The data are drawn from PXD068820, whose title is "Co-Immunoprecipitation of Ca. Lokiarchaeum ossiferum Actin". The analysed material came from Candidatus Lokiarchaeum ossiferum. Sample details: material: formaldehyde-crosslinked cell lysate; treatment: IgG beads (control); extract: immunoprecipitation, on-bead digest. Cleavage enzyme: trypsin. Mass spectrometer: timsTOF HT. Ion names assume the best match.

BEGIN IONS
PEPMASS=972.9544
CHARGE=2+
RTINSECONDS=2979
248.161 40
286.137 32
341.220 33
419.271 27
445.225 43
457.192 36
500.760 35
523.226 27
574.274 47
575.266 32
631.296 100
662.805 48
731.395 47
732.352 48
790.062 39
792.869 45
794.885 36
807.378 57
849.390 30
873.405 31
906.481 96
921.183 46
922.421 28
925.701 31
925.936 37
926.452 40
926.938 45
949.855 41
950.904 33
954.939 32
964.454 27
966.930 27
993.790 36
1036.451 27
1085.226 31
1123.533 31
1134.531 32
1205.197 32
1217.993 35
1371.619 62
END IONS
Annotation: 248.161 [y2], 445.225 [b4], 574.274 [b5], 631.296 [b6], 807.378 [y14^2+], 922.421 [y16^2+], 964.454 [p-17^2+], 1371.619 [y12]
Possible peptides:
1) TTEIEGMDYQDIMIGTK - 90%
Modifications: none | Theoretical neutral mass: 1943.8856 Da | Error: +4.4 ppm | Protein: Phosphoglucomutase/phosphomannomutase (NEF87_004030, A0ABY6HW59) | Position in protein: 402-418 | Neutral mass: 1943.894 Da | Residues whose order the peaks leave open: T2-E3, M7-G15, T16-K17